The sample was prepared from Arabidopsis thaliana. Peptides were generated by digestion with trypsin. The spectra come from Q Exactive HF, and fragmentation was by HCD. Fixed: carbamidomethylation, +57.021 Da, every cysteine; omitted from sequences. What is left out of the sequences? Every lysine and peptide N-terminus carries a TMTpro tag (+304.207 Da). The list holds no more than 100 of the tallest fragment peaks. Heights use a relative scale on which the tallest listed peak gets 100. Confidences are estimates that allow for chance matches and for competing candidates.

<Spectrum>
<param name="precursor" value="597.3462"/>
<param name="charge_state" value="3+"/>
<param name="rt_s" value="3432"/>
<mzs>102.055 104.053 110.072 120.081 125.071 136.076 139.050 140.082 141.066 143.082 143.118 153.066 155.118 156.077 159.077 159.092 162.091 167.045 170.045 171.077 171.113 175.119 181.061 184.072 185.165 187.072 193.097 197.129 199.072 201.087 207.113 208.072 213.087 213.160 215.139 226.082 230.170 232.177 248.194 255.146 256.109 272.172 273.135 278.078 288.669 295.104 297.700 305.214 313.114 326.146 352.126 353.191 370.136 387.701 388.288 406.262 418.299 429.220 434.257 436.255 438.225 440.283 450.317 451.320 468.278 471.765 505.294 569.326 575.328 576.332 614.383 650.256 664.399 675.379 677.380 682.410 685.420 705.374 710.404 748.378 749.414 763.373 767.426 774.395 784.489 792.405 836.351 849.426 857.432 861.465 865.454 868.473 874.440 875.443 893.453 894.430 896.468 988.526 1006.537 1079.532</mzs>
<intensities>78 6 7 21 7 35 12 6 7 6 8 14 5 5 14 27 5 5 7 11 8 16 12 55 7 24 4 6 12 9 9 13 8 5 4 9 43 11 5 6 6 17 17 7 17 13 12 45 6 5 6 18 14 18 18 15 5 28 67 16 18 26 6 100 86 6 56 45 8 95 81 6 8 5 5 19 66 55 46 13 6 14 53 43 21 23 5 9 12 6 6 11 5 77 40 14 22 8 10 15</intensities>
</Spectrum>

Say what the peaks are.
y1	451.320
y2	614.383
y3	685.420
y4	784.489
b1	434.257
b2	505.294
b3	576.332
b4	705.374
b5	792.405
b6	893.453
b7	1006.537
b5-H2O	774.395
b6-H2O	875.443
b7-H2O	988.526
a1	406.262
a4	677.380
a6	865.454
imm. E	102.055
imm. Y	136.076
intact tag	305.214

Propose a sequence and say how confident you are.
EAAESTLVAYK - 99%